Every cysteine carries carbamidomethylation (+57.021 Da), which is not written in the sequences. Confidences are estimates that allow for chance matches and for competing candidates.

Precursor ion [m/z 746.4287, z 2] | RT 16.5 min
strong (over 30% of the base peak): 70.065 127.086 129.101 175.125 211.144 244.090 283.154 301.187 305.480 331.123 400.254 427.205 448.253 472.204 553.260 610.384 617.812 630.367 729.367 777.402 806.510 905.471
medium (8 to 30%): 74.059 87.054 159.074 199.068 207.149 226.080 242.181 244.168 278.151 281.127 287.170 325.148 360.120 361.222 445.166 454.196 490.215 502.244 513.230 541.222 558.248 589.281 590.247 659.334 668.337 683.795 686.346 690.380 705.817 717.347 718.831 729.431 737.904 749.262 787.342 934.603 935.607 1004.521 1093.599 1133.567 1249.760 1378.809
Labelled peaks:
- P immonium, 70.07
- y8, 806.51
- y3, 301.19
- b2, 244.09
- y1-H2O, 129.10
- y6, 610.38
- b3, 331.12
- y4, 400.25
- b5, 558.25
- y2, 244.17
- b4, 445.17
- a1, 87.05
- b6-H2O, 668.34
- y9 M+1, 935.61
- b5-NH3, 541.22
- y9, 934.60
- b6, 686.35
- precursor-NH3²⁺, 737.90
- b2-H2O, 226.08
Candidates, best first:
#1 NESNLKPVPIVGPK	99%
Monoisotopic mass: 1490.8457 Da; Cleavages seen: 9 of 13; Observed mass: 1490.843 Da; Order not shown by the fragments: N1-E2, P7-V8, P9-I10, P13-K14
Likely co-fragmented peptide: ASTTEVQSELSSVR [z=2] - b2 159.07, y4 448.25, b5 490.22, b6 589.28, y6 690.38, y7 777.40, y8 905.47

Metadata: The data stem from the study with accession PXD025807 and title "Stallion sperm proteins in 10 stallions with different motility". Sample: Equus caballus. Sample details: material: spermatozoa; method: reversed-phase UHPLC, positive ESI, Q-TOF, auto MS/MS, label-free. Proteolysis: trypsin. These are CID spectra.